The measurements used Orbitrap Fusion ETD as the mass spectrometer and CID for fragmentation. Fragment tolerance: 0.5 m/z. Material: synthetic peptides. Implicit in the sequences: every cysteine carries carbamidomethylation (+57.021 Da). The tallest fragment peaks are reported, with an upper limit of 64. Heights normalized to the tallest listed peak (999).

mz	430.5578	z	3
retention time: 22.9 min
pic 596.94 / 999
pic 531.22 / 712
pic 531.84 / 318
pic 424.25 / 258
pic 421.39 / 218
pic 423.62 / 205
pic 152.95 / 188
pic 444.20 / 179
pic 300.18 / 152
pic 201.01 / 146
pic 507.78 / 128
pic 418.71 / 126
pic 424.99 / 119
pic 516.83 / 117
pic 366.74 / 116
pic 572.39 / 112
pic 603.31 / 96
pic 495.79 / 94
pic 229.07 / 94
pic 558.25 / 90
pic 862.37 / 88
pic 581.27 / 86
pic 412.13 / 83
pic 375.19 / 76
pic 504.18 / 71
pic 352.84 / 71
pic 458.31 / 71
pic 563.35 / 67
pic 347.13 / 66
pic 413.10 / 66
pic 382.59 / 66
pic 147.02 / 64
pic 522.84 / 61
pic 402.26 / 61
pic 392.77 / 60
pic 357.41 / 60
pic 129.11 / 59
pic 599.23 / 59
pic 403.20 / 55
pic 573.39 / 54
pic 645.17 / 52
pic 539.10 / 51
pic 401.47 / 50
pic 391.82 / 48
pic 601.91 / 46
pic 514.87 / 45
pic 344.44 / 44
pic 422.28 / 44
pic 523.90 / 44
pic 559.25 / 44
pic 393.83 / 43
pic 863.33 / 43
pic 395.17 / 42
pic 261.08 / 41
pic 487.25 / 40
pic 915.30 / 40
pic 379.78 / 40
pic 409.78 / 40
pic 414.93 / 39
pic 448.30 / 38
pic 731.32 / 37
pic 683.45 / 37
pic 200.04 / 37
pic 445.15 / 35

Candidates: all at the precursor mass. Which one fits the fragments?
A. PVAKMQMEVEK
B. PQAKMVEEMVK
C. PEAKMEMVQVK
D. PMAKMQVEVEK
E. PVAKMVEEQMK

Answer: D
Matched b and y ions stand at 10 for A, 6 for B, 7 for C, 18 for D and 4 for E.

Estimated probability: 99%
Ion assignments: y1-H2O (129.11), y1 (147.02), a2 (201.01), b2 (229.07), b3 (300.18), y3 (375.19), b8++ (458.31), y8++ (495.79), y4 (504.18), b9++ (507.78), y9++ (531.22), b10++ (572.39), y10++ (596.94), y5 (603.31), y6 (731.32), y7 (862.37), y7 isotope (863.33)